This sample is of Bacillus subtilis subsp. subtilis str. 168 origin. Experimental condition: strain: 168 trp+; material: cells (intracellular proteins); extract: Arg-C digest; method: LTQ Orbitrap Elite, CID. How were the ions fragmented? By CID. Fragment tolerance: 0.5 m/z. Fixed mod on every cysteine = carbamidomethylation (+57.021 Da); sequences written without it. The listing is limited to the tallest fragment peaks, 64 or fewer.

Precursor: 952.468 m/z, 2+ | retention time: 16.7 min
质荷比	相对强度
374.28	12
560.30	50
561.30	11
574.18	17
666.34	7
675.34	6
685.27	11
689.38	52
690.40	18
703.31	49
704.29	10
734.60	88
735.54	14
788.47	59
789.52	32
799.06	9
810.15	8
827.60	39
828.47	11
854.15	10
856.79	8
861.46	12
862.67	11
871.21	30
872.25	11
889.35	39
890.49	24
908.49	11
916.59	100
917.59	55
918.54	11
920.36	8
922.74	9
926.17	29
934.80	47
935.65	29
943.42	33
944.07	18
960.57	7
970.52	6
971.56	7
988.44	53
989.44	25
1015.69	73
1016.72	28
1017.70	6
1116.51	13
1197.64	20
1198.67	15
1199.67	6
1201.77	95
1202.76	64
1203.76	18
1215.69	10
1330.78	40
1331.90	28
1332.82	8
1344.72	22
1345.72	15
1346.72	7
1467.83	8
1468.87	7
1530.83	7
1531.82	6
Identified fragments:
374.28 y3+
560.30 y5+
561.30 y5+ isotope
574.18 b5+
675.34 a6+
685.27 b6-H2O+
689.38 y6+
690.40 y6+ isotope
703.31 b6+
704.29 b6+ isotope
734.60 y12++
788.47 y7+
789.52 y7+ isotope
799.06 y13++
827.60 y14++
861.46 a7+
871.21 y15++
889.35 b7+
890.49 b7+ isotope
916.59 y8+
917.59 y8+ isotope
943.42 parent-H2O++
960.57 a8+
970.52 b8-H2O+
988.44 b8+
989.44 b8+ isotope
1015.69 y9+
1016.72 y9+ isotope
1116.51 b9+
1197.64 b10-H2O+
1198.67 b10-H2O+ isotope
1201.77 y10+
1202.76 y10+ isotope
1215.69 b10+
1330.78 y11+
1331.90 y11+ isotope
1344.72 b11+
1345.72 b11+ isotope
1467.83 y12+
1468.87 y12+ isotope
1530.83 b13+
1531.82 b13+ isotope
Leading candidate: YSGEHEWVKVEGEKAR, 99%
Modifications: none
Elemental formula: C84H126N24O27
Share of listed intensity explained: 82%
Bond coverage: 12 of 15
Organism: Bacillus subtilis
Neutral mass: 1902.921 Da